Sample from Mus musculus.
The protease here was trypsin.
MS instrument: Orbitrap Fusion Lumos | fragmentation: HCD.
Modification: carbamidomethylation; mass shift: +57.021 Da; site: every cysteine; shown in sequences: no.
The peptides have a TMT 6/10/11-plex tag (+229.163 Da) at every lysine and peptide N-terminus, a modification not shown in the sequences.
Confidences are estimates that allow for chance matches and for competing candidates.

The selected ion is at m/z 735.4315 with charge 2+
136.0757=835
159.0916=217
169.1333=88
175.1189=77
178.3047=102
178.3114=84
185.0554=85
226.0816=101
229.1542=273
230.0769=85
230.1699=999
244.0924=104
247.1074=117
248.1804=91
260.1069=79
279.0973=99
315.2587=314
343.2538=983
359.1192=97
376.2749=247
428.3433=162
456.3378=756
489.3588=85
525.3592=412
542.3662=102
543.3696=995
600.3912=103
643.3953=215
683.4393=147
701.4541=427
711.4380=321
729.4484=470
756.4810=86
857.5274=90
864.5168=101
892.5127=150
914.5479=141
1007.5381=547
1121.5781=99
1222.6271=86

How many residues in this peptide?
12 residues long.

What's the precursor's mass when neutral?
The calculation (m/z − 1.00728) × 2 returns 1468.848 Da.

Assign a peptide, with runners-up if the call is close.
LATQLTGPVMPI
Confidence in the match: 99%

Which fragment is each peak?
229.1542 y2; 343.2538 b1; 643.3953 b4; 756.4810 b5; 857.5274 b6; 914.5479 b7; 315.2587 a1; 230.1699 whole tag